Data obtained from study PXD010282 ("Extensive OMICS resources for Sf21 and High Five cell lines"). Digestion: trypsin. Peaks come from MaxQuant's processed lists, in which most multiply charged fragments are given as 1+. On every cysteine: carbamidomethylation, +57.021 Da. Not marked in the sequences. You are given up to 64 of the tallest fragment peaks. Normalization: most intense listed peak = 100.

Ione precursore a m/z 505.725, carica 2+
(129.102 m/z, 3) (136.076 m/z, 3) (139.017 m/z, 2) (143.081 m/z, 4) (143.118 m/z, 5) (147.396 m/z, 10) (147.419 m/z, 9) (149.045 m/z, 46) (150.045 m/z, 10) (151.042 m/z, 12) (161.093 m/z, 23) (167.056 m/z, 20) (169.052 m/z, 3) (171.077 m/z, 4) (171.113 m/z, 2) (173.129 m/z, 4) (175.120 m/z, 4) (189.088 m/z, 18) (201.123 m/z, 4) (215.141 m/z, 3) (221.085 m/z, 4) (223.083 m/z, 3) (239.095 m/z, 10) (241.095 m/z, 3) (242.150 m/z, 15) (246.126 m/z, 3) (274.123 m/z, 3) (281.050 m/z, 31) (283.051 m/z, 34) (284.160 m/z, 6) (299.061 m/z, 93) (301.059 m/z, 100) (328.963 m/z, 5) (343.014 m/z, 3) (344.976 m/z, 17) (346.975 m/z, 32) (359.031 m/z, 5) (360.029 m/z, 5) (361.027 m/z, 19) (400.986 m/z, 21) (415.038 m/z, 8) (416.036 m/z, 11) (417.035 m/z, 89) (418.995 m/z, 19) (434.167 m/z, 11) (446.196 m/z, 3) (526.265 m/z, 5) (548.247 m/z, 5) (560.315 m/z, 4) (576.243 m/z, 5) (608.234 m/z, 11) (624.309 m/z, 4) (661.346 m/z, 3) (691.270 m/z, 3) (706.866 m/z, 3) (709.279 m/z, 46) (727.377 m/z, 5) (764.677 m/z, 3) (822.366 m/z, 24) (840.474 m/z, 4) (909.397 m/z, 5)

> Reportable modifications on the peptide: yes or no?
No modifications to list.

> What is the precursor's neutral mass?
1009.435 Da, found by subtracting 1.00728 from the m/z and multiplying the difference by 2.

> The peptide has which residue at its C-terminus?
Aspartate (D).

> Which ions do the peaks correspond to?
434.167 is y3+ +HYD; 608.234 is y5+ +SS; 709.279 is y6+ +T; 822.366 is y7+ +L; 909.397 is y8+ +S; 189.088 is b2+ +TS; 691.270 is y6-H2O+; 446.196 is y8-H2O++; 171.077 is b2-H2O+; 284.160 is b3-H2O+; 161.093 is a2+; 136.076 is Y immonium

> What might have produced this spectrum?
TSLTSSHYD (confident, 99%)

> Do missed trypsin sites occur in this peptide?
No site was missed.

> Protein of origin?
Serine/threonine-protein kinase 10-like (LOC113505713, A0A7E5WVK8, Trichoplusia ni), residues 1356 to 1364.

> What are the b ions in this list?
b2.

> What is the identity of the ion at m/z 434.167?
What appears at m/z 434.167 is y3+, namely the last 3 residues (HYD), charge 1+.